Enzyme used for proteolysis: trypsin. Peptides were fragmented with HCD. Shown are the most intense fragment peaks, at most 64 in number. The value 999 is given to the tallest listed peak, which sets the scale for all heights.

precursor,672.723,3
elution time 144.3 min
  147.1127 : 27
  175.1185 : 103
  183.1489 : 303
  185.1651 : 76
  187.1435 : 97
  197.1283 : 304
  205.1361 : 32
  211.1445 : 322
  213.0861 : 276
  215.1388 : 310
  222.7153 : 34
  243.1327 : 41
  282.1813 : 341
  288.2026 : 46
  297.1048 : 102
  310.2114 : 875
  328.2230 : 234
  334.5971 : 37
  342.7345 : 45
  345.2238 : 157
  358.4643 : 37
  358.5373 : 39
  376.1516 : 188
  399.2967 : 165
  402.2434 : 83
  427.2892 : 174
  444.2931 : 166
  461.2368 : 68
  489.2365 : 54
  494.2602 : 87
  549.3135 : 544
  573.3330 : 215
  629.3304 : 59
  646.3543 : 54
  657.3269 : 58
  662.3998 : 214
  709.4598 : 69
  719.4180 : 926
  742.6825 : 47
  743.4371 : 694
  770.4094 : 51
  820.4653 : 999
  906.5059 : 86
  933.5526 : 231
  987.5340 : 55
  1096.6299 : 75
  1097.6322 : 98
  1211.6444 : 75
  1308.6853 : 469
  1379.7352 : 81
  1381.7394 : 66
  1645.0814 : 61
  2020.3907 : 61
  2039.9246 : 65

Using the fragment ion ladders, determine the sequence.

A neutral mass of 2015.147 Da follows from the precursor at m/z 672.723 with charge 3+.

y series read C-terminus first; origin at water plus a proton (19.018):
y1 175.1185: +156.1007 = R
y2 288.2026: +113.0841 = L/I
y3 402.2434: +114.0408 = N
y4 549.3135: +147.0701 = F
y5 662.3998: +113.0863 = L/I
y6 719.4180: +57.0182 = G
y7 820.4653: +101.0473 = T
y8 933.5526: +113.0873 = L/I
y9 1096.6299: +163.0773 = Y
y10 1211.6444: +115.0145 = D
y11 1308.6853: +97.0409 = P
y12 1379.7352: +71.0499 = A
Last y -> MH+ (whole peptide): 636.42 = a gap (residues unknown)

b-ion ladder, read starting at the N-terminus, from a single proton (1.007):
b2 215.1388: +214.1315 = possibly L/I + T (order not shown)
b3 328.2230: +113.0842 = L/I
b4 427.2892: +99.0662 = V

Given the precursor mass, the b ion at 427.2892 and the y ion at 1379.7352 break bonds that are 210.14 apart: possibly L/I + P (order not shown)

So far the sequence reads [214.1315 Da]LV[210.14 Da]APDYLTGLFNLR, with masses in place of the unread parts. Leu and Ile weigh the same, so both are written L.

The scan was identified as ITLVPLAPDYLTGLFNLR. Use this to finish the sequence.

IT weighs 214.132, for the gap of 214.1315.
PL weighs 210.137, for the gap of 210.14.
Total: 2015.146 Da calculated, 2015.147 Da from the precursor.

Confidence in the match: 99%
Labelled peaks:
175.12 y1
288.20 y2
402.24 y3
549.31 y4
662.40 y5
719.42 y6
820.47 y7
933.55 y8
1096.63 y9
1211.64 y10
1308.69 y11
1379.74 y12
215.14 b2
328.22 b3
427.29 b4
197.13 b2-H2O
310.21 b3-H2O
187.14 a2
399.30 a4
183.15 internal-PL-CO
211.14 internal-PL
213.09 internal-PD
282.18 internal-PLA
376.15 internal-PDY
489.24 internal-PDYL
494.26 internal-PLAPD
657.33 internal-PLAPDY
1097.63 y9 isotope